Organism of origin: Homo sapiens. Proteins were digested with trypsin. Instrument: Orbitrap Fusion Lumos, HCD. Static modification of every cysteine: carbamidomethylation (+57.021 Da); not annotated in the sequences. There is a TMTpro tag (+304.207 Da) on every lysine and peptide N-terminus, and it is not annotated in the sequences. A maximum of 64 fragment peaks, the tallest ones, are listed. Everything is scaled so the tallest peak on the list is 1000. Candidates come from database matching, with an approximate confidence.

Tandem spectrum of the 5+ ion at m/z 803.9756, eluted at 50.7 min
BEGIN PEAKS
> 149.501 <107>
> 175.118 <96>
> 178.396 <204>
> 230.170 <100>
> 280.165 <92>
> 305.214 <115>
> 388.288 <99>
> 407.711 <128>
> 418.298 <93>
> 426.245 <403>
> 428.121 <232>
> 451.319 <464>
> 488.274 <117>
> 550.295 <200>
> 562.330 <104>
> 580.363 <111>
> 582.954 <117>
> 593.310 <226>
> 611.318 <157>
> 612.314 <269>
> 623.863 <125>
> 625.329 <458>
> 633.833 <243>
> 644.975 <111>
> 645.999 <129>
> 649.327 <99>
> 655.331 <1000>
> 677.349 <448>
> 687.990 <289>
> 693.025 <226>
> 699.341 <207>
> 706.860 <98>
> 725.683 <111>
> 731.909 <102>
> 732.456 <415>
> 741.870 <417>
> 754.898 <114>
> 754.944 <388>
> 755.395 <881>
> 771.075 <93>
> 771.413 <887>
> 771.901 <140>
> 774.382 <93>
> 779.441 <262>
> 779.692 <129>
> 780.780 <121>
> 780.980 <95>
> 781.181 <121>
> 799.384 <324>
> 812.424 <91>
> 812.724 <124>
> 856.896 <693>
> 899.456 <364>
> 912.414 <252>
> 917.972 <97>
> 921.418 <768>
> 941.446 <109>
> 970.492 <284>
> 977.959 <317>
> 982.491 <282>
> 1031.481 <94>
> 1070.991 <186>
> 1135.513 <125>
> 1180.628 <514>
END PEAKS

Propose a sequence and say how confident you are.
WAHDKFS(ph)GEEGEIEDDESGTENREEK, 99%

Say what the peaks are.
whole tag = 305.214, b4^2 = 407.711, y1 = 451.319, b2 = 562.330, y2 = 580.363, b9^3 = 582.954, b5^2 = 623.863, y8^2 = 633.833, b11^3 = 644.975, y9^2 = 677.349, b12^3 = 687.990, b13^3 = 725.683, b7-H3PO4^2 = 731.909, y10^2 = 741.870, y11^2 = 799.384, y12^2 = 856.896, y13-H2O^2 = 912.414, b11-H3PO4^2 = 917.972, y13^2 = 921.418, y14^2 = 977.959, b12-H3PO4^2 = 982.491, b12^2 = 1031.481, y16^2 = 1070.991, y17^2 = 1135.513

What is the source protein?
Thyroid hormone receptor-associated protein 3 (THRAP3, Q9Y2W1), residues 922 to 947.